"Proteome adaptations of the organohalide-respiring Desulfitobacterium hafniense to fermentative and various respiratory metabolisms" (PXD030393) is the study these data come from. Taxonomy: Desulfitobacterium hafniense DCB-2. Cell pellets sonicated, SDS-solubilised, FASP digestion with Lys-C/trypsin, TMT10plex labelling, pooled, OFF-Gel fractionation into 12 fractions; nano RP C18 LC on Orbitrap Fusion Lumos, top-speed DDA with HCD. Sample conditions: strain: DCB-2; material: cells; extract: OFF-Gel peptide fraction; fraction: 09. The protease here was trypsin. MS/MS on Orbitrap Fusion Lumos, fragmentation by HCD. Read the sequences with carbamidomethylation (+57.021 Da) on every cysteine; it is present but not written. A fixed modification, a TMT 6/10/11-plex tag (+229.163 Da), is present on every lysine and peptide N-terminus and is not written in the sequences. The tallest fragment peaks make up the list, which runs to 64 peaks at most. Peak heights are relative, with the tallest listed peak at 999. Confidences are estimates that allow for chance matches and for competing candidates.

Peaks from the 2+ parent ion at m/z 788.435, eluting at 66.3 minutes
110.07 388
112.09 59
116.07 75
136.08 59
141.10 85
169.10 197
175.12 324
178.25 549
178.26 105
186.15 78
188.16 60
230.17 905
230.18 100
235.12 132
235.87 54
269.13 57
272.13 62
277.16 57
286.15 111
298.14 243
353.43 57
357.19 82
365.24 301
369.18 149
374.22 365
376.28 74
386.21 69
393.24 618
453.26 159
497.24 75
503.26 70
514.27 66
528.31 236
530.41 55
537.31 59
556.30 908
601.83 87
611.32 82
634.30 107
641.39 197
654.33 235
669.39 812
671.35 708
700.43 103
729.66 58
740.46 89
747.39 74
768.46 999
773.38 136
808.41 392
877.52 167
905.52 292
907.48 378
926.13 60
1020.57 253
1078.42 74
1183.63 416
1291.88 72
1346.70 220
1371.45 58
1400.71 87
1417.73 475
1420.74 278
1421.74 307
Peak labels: {"y1+": 175.12, "y3+": 374.22, "y4+": 503.26, "y6+": 671.35, "y7+": 808.41, "y8+": 907.48, "y9+": 1020.57, "y10+": 1183.63, "b1+": 393.24, "b2+": 556.30, "b3+": 669.39, "b4+": 768.46, "b5+": 905.52, "b5++": 453.26, "b7++": 537.31, "b8++": 601.83, "y2-NH3+": 286.15, "y3-NH3+": 357.19, "y6-NH3+": 654.33, "a1+": 365.24, "a2+": 528.31, "a3+": 641.39, "a4+": 740.46, "a5+": 877.52, "internal-PA-CO": 141.10, "internal-PA": 169.10, "internal-HP": 235.12, "internal-AEA": 272.13, "internal-YI": 277.16, "internal-PAE": 298.14, "internal-PAEA": 369.18, "internal-PAEAQ": 497.24, "H immonium": 110.07, "R-NH3 immonium": 112.09, "Y immonium": 136.08, "cleaved tag": 230.17}
Peptide call: YYIVHPAEAQR
Certainty: very strong
Not ruled out: nothing close
Theoretical neutral mass: 1574.8408 Da | Cleavages seen: 8 of 10 | Source protein: tRNA (guanine-N(1)-)-methyltransferase C-terminal domain-containing protein (Dhaf_3756, B8FRL2) | Residues the ladder does not order: P6-A7, A9-Q10